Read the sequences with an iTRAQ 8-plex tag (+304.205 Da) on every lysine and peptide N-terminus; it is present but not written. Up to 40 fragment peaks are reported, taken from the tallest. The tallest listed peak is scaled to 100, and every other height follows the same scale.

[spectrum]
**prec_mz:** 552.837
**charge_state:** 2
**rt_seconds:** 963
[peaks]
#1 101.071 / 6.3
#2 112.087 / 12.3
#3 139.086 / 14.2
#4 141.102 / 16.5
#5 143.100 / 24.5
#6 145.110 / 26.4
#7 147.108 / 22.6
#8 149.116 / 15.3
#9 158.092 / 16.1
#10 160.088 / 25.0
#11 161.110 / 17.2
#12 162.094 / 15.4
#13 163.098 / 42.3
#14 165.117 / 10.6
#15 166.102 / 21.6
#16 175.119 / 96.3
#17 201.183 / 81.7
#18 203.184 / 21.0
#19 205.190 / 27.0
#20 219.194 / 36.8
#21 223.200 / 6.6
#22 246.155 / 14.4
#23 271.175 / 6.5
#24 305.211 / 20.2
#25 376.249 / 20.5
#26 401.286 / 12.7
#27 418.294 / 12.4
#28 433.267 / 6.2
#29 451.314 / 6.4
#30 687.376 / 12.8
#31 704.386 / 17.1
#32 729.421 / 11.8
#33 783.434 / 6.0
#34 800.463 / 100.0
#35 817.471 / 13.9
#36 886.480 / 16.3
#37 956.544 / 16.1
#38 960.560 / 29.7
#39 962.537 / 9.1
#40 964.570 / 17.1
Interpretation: AQAELLR (prob. 90%)
Calculated mass: 1103.6606 Da | Share of listed intensity explained: 26% | Bond coverage: 4 of 6 | Precursor neutral mass: 1103.659 Da | Stretches of unproven order: Q2-E4
Peak identities: 175.119 [y1] | 376.249 [b1] | 305.211 [intact tag] | 704.386 [b4] | 158.092 [y1-NH3] | 817.471 [b5] | 401.286 [y3] | 112.087 [immonium R-NH3] | 729.421 [y6] | 271.175 [y2-NH3] | 101.071 [immonium Q]

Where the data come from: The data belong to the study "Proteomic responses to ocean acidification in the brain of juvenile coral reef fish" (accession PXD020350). The sample was obtained from Acanthochromis polyacanthus. Sample details: material: whole brain; time: juvenile, 5 weeks old; extract: protein, tryptic peptides, SCX fractionated; mixed channels: control and elevated CO2 (short-term, long-term, inter-generational) for sensitive and tolerant parental phenotypes. The sample was digested using trypsin. Source instrument: Q Exactive HF.